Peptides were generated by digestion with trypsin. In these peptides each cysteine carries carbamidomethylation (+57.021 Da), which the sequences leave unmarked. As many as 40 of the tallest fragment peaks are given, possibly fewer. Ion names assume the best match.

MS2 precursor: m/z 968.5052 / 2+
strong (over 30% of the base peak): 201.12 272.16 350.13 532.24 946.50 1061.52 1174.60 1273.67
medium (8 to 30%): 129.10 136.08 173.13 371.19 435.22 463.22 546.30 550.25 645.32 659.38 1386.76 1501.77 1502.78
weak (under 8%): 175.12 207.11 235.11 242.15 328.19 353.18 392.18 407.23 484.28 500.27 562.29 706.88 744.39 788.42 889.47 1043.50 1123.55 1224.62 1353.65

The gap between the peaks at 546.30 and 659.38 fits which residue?
Observed 113.08, residue mass 113.08, matched to leucine or isoleucine (L/I).

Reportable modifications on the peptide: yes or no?
Yes. Modification(s): deamidation on N9.

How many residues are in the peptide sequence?
19 residues.

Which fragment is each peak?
{"Imm-Y": 136.08, "a2": 173.13, "y1": 175.12, "b2": 201.12, "int AY-CO": 207.11, "int AY": 235.11, "b3": 272.16, "int DIV": 328.19, "int AYD": 350.13, "int YDI": 392.18, "a4": 407.23, "b4": 435.22, "int IAYD": 463.22, "b5-H2O": 532.24, "y6": 546.30, "b5": 550.25, "b6-H2O": 645.32, "y7": 659.38, "b7-H2O": 744.39, "y8": 788.42, "y9": 889.47, "y10": 946.50, "y11-H2O": 1043.50, "y11": 1061.52, "y12": 1174.60, "y13": 1273.67, "y14": 1386.76, "y15": 1501.77, "y15 M+1": 1502.78}

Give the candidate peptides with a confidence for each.
SIAYDIVLN[+0.9840]GTELGGGSIR
Est. probability: 99%

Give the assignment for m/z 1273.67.
Identity of m/z 1273.67: y13 - the last 13 residues (VLNGTELGGGSIR), charge 1+.